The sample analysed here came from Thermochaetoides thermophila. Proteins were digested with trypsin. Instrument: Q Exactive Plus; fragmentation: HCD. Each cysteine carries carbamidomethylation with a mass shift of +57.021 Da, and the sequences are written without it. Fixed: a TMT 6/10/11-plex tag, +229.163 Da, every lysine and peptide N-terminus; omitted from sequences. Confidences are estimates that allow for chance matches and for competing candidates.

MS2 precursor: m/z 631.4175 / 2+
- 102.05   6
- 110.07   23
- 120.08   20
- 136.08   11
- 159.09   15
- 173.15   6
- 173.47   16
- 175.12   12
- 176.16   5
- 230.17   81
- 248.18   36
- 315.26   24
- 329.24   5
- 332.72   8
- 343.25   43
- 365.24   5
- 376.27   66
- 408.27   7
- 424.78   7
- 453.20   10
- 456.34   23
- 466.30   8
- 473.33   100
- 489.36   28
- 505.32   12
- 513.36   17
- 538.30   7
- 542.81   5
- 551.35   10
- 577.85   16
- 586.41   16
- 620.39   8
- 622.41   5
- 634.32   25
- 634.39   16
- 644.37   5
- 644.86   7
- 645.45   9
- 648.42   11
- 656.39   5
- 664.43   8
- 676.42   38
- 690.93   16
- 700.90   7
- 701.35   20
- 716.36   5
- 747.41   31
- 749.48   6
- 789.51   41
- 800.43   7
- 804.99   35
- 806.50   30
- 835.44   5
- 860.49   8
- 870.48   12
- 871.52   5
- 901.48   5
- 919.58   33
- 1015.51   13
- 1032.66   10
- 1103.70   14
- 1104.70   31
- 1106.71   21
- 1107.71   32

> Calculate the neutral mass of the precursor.
The value is 1260.820 Da, the product of (m/z − 1.00728) and 2.

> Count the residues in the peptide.
It contains 7 residues.

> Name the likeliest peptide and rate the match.
ILGYLPK 0.99

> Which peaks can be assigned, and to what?
imm(Y) 136.08 | tag ion 230.17 | a1 315.26 | b1 343.25 | y1 376.27 | b2 456.34 | y2 473.33 | b3 513.36 | y3 586.41 | precursor-H2O++ 622.41 | a4 648.42 | b4 676.42 | y4 749.48 | b5 789.51 | y5 806.50 | y6 919.58

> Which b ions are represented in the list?
b1, b2, b3, b4 and b5.

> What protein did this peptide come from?
ATP-dependent RNA helicase (CTHT_0006600, G0RYG4, Chaetomium thermophilum), residues 212 to 218.

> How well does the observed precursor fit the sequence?
Expected m/z 631.4178; deviation -0.5 ppm.